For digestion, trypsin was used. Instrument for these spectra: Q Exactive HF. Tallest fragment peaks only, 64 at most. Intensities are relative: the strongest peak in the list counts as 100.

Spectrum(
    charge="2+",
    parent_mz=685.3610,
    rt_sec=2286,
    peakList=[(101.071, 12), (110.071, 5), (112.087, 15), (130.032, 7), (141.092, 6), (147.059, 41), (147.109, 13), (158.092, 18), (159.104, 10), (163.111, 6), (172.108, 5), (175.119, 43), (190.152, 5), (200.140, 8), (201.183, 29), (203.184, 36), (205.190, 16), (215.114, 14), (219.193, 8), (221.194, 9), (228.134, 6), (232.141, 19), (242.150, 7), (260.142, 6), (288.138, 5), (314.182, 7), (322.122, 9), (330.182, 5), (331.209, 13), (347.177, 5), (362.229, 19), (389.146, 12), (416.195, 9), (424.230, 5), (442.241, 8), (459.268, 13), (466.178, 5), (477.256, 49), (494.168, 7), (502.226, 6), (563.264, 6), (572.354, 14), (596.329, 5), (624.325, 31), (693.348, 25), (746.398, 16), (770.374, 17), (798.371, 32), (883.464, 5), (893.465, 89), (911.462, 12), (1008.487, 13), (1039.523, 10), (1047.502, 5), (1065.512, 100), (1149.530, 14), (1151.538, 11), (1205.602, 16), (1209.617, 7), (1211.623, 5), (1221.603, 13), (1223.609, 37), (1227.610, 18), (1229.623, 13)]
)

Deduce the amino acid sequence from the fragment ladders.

The 2+ precursor ion, m/z 685.3610, has neutral mass 1368.707 Da.

The y ions, taken from the C-terminus, build up from water plus a proton (19.018):
y1 175.119: +156.101 = R
y2 232.141: +57.022 = G
y3 331.209: +99.068 = V
y4 459.268: +128.059 = Q
y5 572.354: +113.086 = L/I
y? 746.398: +174.044 = a gap, left open
y? 893.465: +147.067 = F
y? 1008.487: +115.022 = D
Intact peptide (MH+) less the final y ion: 361.23 = G with the terminal +304.21

b series, read from the N-terminus, beginning at a proton (1.007):
b1 362.229: +361.222 = G with the terminal +304.21
b2 477.256: +115.027 = D
b3 624.325: +147.069 = F
b? 798.371: +174.046 = tentatively S + S
b? 911.462: +113.091 = L/I
b? 1039.523: +128.061 = Q
Last b -> MH+ - H2O (whole peptide): 312.18 = a gap, left open

What the steps support is [+304.2054]-GDF{174.046}LQVGR; they leave the rest open. I and L are not distinguished.

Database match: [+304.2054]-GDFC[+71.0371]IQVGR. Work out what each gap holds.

- C[+71.0371]: calculated 174.046, observed 174.046
The whole peptide comes to 1368.713 Da, against 1368.707 measured.

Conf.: strong
Peaks accounted for: 175.119 is y1 | 232.141 is y2 | 331.209 is y3 | 459.268 is y4 | 572.354 is y5 | 746.398 is y6 | 893.465 is y7 | 1008.487 is y8 | 362.229 is b1 | 477.256 is b2 | 624.325 is b3 | 798.371 is b4 | 911.462 is b5 | 1039.523 is b6 | 158.092 is y1-NH3 | 215.114 is y2-NH3 | 314.182 is y3-NH3 | 442.241 is y4-NH3 | 596.329 is a3 | 883.464 is a5 | 200.140 is internal QV-CO | 228.134 is internal QV | 242.150 is internal IQ | 260.142 is internal C[+71.0371]I-CO | 288.138 is internal C[+71.0371]I | 322.122 is internal FC[+71.0371] | 416.195 is internal C[+71.0371]IQ | 563.264 is internal FC[+71.0371]IQ | 101.071 is imm. Q | 112.087 is imm. R-NH3